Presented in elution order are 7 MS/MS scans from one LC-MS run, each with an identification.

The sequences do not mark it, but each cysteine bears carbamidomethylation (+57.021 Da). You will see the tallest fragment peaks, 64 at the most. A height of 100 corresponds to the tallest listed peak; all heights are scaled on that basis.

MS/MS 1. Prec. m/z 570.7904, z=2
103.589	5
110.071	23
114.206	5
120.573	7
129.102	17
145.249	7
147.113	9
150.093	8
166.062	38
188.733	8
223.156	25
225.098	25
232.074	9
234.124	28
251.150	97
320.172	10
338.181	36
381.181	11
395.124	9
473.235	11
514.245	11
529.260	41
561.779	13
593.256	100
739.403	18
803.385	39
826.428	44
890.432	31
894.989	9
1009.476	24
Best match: IHSPIPDM(+15.99)SK
Probability correct: 0.99
Also possible: none
Peaks accounted for: 147.11: y1, 381.18: y3, 593.26: y5, 803.39: y7, 890.43: y8, 514.25: y9++, 251.15: b2, 338.18: b3, 129.10: y1-H2O, 529.26: y5-CH4SO, 826.43: y8-CH4SO, 1009.48: y9-H2O, 320.17: b3-H2O, 223.16: a2, 561.78: parent-H2O++, 225.10: int HS, 110.07: imm(H)

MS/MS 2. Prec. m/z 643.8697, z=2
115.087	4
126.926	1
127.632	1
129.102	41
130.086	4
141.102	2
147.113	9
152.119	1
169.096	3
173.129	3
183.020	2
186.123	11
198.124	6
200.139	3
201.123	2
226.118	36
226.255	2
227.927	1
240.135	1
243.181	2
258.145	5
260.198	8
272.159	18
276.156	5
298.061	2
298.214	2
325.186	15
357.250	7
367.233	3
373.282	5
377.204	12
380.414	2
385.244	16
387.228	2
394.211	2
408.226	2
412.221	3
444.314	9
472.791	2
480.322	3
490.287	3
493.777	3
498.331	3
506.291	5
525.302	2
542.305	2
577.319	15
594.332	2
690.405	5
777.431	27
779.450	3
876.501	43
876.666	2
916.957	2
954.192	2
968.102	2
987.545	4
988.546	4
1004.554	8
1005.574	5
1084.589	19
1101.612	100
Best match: GKPQVSISITEK
Probability correct: 0.99
Also possible: none
Peaks accounted for: 147.11: y1, 276.16: y2, 377.20: y3, 490.29: y4, 577.32: y5, 690.41: y6, 777.43: y7, 876.50: y8, 1004.55: y9, 1101.61: y10, 186.12: b2, 506.29: b10++, 129.10: y1-H2O, 130.09: y1-NH3, 258.15: y2-H2O, 987.55: y9-NH3, 493.78: y9-H2O++, 1084.59: y10-NH3, 542.31: y10-H2O++, 169.10: b2-NH3, 394.21: b4-NH3, 779.45: b8-H2O, 173.13: int SI-CO, 198.12: int PQ-CO, 201.12: int SI, 226.12: int PQ, 325.19: int PQV, 412.22: int PQVS, 525.30: int PQVSI, 988.55: y9-NH3 isotope

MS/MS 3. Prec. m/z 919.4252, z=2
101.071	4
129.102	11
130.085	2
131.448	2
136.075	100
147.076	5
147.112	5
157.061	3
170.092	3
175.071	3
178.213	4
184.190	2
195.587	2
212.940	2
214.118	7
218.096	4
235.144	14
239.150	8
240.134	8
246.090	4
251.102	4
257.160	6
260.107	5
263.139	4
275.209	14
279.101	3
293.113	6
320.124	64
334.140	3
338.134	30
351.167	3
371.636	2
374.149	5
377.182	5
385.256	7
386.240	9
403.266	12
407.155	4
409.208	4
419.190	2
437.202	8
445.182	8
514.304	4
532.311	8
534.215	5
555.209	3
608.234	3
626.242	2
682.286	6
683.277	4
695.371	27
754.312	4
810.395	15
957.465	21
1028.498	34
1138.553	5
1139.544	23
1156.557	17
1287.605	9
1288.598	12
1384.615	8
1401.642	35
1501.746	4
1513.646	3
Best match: SSYVNMQAFDYEQKK
Probability correct: 0.99
Also possible: none
Peaks accounted for: 147.11: y1, 275.21: y2, 403.27: y3, 532.31: y4, 695.37: y5, 810.40: y6, 957.47: y7, 1028.50: y8, 1156.56: y9, 1287.61: y10, 1401.64: y11, 175.07: b2, 338.13: b3, 437.20: b4, 682.29: b6, 129.10: y1-H2O, 130.09: y1-NH3, 385.26: y3-H2O, 386.24: y3-NH3, 1138.55: y9-H2O, 1139.54: y9-NH3, 1384.62: y11-NH3, 157.06: b2-H2O, 320.12: b3-H2O, 419.19: b4-H2O, 534.22: b5-NH3, 147.08: a2, 409.21: a4, 214.12: int VN, 218.10: int NM-CO, 235.14: int YV-CO, 246.09: int NM, 251.10: int SY, 257.16: int QK, 260.11: int MQ, 263.14: int YV, 293.11: int YE, 334.14: int AFD, 374.15: int NMQ, 377.18: int YVN, 555.21: int FDYE, 101.07: imm(Q), 136.08: imm(Y), 1288.60: y10 isotope

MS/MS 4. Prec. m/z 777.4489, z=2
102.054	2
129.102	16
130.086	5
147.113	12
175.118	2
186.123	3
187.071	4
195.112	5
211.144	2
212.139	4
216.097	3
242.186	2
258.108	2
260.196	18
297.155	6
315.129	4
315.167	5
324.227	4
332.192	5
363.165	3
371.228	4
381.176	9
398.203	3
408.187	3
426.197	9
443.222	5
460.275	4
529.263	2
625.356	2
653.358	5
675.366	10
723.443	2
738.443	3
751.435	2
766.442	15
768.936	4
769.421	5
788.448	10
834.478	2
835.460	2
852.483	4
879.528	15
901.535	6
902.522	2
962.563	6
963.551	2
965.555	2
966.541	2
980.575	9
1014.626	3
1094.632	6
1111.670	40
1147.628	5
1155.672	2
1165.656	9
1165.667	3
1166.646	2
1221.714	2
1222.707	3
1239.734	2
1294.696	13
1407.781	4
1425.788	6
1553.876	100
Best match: KGEQPLLLTNAELK
Probability correct: 0.99
Also possible: none
Peaks accounted for: 147.11: y1, 260.20: y2, 460.28: y4, 675.37: y6, 788.45: y7, 901.54: y8, 1014.63: y9, 1111.67: y10, 1239.73: y11, 1425.79: y13, 186.12: b2, 315.17: b3, 443.22: b4, 653.36: b6, 766.44: b7, 879.53: b8, 980.58: b9, 1165.66: b11, 1294.70: b12, 1407.78: b13, 129.10: y1-H2O, 130.09: y1-NH3, 242.19: y2-H2O, 371.23: y3-H2O, 1221.71: y11-H2O, 1222.71: y11-NH3, 297.16: b3-H2O, 426.20: b4-NH3, 962.56: b9-H2O, 963.55: b9-NH3, 768.94: parent-NH3++, 187.07: int GE, 211.14: int PL, 216.10: int TN, 258.11: int EQ, 315.13: int GEQ, 324.23: int PLL, 102.05: imm(E)

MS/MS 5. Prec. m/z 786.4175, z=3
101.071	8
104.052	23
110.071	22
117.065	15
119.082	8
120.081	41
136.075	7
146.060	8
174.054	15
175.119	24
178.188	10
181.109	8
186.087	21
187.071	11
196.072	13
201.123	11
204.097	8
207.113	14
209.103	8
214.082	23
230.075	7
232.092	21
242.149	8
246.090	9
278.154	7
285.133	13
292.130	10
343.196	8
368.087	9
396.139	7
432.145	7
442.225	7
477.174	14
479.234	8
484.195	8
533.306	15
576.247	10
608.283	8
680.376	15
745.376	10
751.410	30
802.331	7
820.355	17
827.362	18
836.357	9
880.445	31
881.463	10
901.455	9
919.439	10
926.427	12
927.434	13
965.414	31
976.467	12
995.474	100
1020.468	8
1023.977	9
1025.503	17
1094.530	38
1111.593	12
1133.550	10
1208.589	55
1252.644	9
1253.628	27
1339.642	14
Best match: KIEEVSNTPLLLTVEVQECR
Probability correct: 0.90
Also possible: none
Peaks accounted for: 175.12: y1, 820.36: y6, 919.44: y7, 1020.47: y8, 1133.55: y9, 680.38: y11++, 901.46: b8, 1111.59: b10, 802.33: y6-H2O, 442.23: b8-H2O++, 101.07: imm(Q)

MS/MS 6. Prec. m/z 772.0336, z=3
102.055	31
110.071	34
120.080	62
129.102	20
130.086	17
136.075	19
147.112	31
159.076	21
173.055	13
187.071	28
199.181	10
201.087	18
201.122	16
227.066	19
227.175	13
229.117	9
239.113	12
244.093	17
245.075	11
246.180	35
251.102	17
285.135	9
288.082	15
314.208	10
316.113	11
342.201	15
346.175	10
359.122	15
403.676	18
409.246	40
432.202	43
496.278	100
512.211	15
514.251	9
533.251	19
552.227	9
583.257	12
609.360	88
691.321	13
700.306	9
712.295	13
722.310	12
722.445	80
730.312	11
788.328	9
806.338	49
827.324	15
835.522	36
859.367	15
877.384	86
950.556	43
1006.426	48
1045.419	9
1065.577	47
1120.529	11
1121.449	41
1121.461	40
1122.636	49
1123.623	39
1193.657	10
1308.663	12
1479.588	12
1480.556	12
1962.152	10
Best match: FFHTGTDAEDAGDDLLLSYVK
Probability correct: 0.99
Also possible: none
Peaks accounted for: 147.11: y1, 246.18: y2, 409.25: y3, 496.28: y4, 609.36: y5, 722.45: y6, 835.52: y7, 950.56: y8, 1065.58: y9, 1193.66: y11, 1308.66: y12, 432.20: b3, 533.25: b4, 691.32: b6, 806.34: b7, 403.68: b7++, 877.38: b8, 1006.43: b9, 1121.45: b10, 1479.59: b14, 129.10: y1-H2O, 130.09: y1-NH3, 788.33: b7-H2O, 859.37: b8-H2O, 552.23: b10-H2O++, 159.08: int TG, 173.06: int GD, 187.07: int DA, 199.18: int LL-CO, 201.09: int AE, 201.12: int LS, 227.07: int ED-H2O, 227.18: int LL, 229.12: int DL, 239.11: int HT, 244.09: int DAG, 245.08: int ED, 251.10: int SY, 285.14: int FH, 288.08: int GDD, 314.21: int LLS, 316.11: int DAE, 342.20: int DLL, 359.12: int DAGD, 102.06: imm(E), 110.07: imm(H), 120.08: imm(F), 136.08: imm(Y)

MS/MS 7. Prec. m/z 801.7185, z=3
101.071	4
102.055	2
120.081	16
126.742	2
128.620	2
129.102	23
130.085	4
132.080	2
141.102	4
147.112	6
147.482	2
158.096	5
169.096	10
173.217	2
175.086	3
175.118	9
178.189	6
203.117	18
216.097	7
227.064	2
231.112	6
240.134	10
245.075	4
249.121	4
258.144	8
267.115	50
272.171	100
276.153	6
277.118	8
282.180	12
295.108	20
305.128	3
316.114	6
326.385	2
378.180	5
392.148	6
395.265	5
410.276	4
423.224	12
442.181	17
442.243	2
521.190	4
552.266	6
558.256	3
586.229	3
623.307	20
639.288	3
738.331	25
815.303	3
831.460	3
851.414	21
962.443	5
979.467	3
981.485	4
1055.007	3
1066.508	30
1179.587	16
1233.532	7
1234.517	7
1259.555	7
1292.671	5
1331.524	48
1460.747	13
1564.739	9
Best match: M(+15.99)FFEDEKPALLSQIDAEFEK
Probability correct: 0.99
Also possible: none
Peaks accounted for: 147.11: y1, 276.15: y2, 423.22: y3, 552.27: y4, 623.31: y5, 738.33: y6, 851.41: y7, 979.47: y8, 1066.51: y9, 1179.59: y10, 1292.67: y11, 1460.75: y13, 981.49: y17++, 1055.01: y18++, 295.11: b2, 442.18: b3, 815.30: b6, 129.10: y1-H2O, 130.09: y1-NH3, 258.14: y2-H2O, 962.44: y8-NH3, 231.11: b2-CH4SO, 378.18: b3-CH4SO, 267.12: a2, 141.10: int PA-CO, 169.10: int PA, 216.10: int SQ, 227.06: int ED-H2O, 245.08: int ED, 249.12: int FE-CO, 277.12: int FE, 282.18: int PAL, 316.11: int DAE, 392.15: int FED, 395.27: int PALL, 410.28: int KPAL, 521.19: int FEDE, 101.07: imm(Q), 102.06: imm(E), 120.08: imm(F)

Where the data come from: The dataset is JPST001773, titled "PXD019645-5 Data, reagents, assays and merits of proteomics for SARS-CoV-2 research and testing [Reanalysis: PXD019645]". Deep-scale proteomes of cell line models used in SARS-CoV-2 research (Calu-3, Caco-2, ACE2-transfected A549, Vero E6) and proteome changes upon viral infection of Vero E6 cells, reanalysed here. For digestion, trypsin was used. Mass spectrometer: Orbitrap Fusion Lumos.